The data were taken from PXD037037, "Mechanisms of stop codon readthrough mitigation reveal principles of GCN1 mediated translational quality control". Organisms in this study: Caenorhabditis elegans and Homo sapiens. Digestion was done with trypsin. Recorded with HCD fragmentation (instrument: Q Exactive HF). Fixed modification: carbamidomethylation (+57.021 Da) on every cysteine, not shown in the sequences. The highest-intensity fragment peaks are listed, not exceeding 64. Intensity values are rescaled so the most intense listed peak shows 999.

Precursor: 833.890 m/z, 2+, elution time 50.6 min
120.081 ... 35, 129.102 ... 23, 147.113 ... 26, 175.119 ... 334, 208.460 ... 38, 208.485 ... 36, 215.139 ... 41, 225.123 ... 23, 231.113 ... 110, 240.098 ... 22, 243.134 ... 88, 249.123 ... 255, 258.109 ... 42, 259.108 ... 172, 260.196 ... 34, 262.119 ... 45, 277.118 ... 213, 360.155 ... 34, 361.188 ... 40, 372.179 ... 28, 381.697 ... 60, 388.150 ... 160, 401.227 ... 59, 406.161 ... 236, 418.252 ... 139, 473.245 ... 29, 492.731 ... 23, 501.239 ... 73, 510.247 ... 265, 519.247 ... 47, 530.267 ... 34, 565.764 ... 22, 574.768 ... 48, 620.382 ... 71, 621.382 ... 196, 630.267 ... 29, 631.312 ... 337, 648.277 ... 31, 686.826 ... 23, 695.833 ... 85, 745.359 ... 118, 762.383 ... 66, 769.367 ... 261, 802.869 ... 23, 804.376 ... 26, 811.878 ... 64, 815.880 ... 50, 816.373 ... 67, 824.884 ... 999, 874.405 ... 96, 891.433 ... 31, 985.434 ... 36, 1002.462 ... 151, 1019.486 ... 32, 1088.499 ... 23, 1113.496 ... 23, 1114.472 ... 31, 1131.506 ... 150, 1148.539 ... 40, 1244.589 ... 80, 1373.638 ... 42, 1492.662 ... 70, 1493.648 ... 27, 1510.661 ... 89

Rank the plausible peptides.
EFELEQENTESRR
How sure: confident

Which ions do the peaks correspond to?
ion	m/z
immonium F	120.08
y1	175.12
int(EL-CO)	215.14
int(EL-H2O)	225.12
int(EQ-H2O)	240.10
int(EL)	243.13
a2	249.12
int(EQ)	258.11
b2-H2O	259.11
b2	277.12
int(ELE)	372.18
y6²⁺	381.70
b3-H2O	388.15
y3-NH3	401.23
b3	406.16
y3	418.25
b4-H2O	501.24
y8²⁺	510.25
b4	519.25
y4-NH3	530.27
y9-H2O²⁺	565.76
y9²⁺	574.77
y10²⁺	631.31
y11-H2O²⁺	686.83
y11²⁺	695.83
y6-NH3	745.36
y6	762.38
y12²⁺	769.37
parent-H2O²⁺	824.88
y7-NH3	874.41
y7	891.43
y8-NH3	1002.46
y8	1019.49
y9-NH3	1131.51
y9	1148.54
y10-NH3	1244.59
y11-NH3	1373.64
b12	1492.66